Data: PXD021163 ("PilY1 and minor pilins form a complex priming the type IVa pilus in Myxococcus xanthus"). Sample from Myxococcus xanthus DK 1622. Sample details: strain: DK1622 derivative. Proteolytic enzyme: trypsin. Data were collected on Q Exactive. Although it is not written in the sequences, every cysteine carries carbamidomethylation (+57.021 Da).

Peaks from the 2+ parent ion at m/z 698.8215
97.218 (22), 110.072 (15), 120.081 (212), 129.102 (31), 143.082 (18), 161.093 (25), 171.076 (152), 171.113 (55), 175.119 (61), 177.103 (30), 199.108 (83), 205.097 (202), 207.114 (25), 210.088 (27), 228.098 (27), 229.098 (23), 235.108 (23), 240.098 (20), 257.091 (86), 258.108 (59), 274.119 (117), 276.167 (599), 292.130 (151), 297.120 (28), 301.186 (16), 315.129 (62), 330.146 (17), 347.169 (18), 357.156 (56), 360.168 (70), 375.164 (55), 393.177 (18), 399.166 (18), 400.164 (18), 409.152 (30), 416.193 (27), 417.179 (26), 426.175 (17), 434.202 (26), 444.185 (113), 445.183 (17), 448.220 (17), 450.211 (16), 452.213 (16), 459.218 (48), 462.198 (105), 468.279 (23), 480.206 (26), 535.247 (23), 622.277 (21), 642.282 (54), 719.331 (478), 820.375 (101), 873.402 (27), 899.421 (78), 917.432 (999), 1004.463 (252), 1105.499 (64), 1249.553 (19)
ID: FGSTSPTPSSGDTR [99%]
Mods: none
Elemental formula: C57H89N17O24
Intensity explained: 77%
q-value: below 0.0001
Source protein: Oxidase, FAD binding (MXAN_1676, Q1DBP5)
Stretches of unproven order: G11-D12
Assigned peaks:
m/z 120.081: imm. F
m/z 171.113: int(PT-CO)
m/z 175.119: y1
m/z 177.103: a2
m/z 199.108: int(PT)
m/z 205.097: b2
m/z 274.119: b3-H2O
m/z 276.167: y2
m/z 292.130: b3
m/z 360.168: y7++
m/z 375.164: b4-H2O
m/z 393.177: b4
m/z 448.220: y4
m/z 450.211: y9-H2O++
m/z 452.213: a5
m/z 459.218: y9++
m/z 462.198: b5-H2O
m/z 480.206: b5
m/z 535.247: y5
m/z 622.277: y6
m/z 719.331: y7
m/z 820.375: y8
m/z 899.421: y9-H2O
m/z 917.432: y9
m/z 1004.463: y10
m/z 1105.499: y11
m/z 1249.553: y13